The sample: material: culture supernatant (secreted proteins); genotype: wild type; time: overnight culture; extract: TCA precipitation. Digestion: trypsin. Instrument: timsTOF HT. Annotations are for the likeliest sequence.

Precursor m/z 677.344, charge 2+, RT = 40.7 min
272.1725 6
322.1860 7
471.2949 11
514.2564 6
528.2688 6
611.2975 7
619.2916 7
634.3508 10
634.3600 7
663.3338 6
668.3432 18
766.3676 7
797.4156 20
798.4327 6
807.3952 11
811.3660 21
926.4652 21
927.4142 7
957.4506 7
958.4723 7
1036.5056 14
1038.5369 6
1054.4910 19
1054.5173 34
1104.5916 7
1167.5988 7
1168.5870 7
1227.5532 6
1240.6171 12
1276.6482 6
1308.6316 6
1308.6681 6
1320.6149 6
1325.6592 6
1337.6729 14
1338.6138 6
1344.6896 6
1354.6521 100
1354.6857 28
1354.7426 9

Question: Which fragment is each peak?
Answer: y(5) = 471.2949, y(6) = 634.3600, y(7) = 797.4156, y(8) = 926.4652, y(9) = 1054.5173, y(10) = 1167.5988, y(9)-H2O = 1036.5056, a(2) = 272.1725, parent-H2O++ = 668.3432

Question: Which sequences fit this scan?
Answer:
1. WIQEYYGGIPK (firm, 99%)

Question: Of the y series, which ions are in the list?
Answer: y5, y6, y7, y8, y9 and y10.

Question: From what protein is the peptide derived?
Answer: Insulinase family protein (D1631_15235, A0A3M7THZ9), residues 224 to 234 (not unique: other genes encoding it, 1).